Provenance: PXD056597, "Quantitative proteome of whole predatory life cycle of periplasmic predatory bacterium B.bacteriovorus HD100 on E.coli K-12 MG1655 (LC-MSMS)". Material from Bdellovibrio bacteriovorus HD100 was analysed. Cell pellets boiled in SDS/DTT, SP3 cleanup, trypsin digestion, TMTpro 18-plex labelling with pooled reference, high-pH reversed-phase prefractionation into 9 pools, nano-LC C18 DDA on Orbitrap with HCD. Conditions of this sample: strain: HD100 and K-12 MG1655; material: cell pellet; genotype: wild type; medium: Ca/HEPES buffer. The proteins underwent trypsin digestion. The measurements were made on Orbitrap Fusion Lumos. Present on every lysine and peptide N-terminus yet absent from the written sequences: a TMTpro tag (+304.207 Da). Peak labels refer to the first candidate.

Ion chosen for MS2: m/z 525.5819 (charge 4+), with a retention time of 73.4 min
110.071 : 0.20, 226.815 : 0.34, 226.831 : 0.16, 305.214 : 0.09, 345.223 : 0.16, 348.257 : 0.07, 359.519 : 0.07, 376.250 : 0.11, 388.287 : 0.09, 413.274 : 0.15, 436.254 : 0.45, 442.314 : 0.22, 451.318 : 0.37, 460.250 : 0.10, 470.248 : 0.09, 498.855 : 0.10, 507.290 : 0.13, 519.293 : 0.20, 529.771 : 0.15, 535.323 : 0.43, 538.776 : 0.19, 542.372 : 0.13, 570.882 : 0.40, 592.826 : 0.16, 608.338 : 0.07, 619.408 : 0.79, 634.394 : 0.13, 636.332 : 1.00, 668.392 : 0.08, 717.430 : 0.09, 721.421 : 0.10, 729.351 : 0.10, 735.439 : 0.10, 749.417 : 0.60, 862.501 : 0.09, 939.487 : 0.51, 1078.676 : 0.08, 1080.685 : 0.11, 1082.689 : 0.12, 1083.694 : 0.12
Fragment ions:
y1 +K	451.318
y2^2 +K	442.314
y3^2 +L	498.855
y4^2 +S	542.372
y5^2 +G	570.882
y6^2 +P	619.408
y6^3	413.274
b1 +A	376.250
b2 +M	507.290
b3 +E	636.332
b4 +I	749.417
b5 +L	862.501
a1	348.257
a3	608.338
a4	721.421
intact tag	305.214
Likeliest peptide: AMEILPGSLKK
Confidence: 0.99
PTMs: only the fixed ones | Calculated monoisotopic mass: 2098.3006 Da | Precursor mass error: -1.0 ppm | Intensity explained: 51% | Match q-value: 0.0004 | Protein's organism: Bdellovibrio bacteriovorus | Precursor neutral mass: 2098.298 Da | Order not fixed by the main ion series: none